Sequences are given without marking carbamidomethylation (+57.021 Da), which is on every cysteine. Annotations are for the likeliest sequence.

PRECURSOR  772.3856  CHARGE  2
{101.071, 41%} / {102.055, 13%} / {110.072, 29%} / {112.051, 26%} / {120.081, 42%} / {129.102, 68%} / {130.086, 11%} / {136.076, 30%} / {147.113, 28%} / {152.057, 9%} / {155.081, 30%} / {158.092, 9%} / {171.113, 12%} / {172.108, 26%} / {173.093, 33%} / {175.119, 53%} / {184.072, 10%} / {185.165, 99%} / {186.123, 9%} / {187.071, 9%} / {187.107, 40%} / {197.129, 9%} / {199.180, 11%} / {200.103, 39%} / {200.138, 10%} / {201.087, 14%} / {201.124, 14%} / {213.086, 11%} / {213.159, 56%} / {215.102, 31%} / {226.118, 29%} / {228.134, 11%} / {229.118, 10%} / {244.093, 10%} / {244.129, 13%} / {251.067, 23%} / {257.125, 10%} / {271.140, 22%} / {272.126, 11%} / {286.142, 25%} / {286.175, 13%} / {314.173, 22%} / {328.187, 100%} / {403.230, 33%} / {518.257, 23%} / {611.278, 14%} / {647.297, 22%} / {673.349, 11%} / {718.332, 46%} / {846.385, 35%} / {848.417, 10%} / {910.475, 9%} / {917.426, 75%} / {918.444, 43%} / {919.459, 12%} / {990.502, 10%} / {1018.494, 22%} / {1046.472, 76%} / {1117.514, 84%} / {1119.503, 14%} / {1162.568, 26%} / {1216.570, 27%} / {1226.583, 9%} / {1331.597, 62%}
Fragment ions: 175.119 -> y1+; 403.230 -> y3+; 518.257 -> y4+; 647.297 -> y5+; 718.332 -> y6+; 846.385 -> y7+; 917.426 -> y8+; 1046.472 -> y9+; 1117.514 -> y10+; 1216.570 -> y11+; 1331.597 -> y12+; 213.159 -> b2+; 328.187 -> b3+; 158.092 -> y1-NH3+; 185.165 -> a2+; 171.113 -> internal VA; 172.108 -> internal AQ-CO; 173.093 -> internal AE-CO; 187.107 -> internal VD-CO; 200.103 -> internal AQ; 201.087 -> internal AE; 201.124 -> internal VE-CO; 215.102 -> internal VD; 229.118 -> internal VE; 271.140 -> internal AQA; 101.071 -> immonium Q; 102.055 -> immonium E
Sequence: LVDVAEAQAEDVER (confident)
Modified residues: none | Formula: C64H106N18O26 | Calculated monoisotopic mass: 1542.7526 Da | Precursor error: +2.6 ppm | Bonds covered: 11 of 13 | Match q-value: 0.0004 | Species: Chlorella vulgaris | Order taken from the database: L1-V2, V12-E13

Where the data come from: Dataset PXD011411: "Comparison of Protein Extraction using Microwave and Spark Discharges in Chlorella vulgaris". Organism: Chlorella vulgaris. Recorded for this sample: material: whole cells; treatment: spark discharge; extract: pellet; time: directly processed. Peptides were produced with trypsin as the protease. The measurements used Q Exactive as the mass spectrometer and HCD for fragmentation.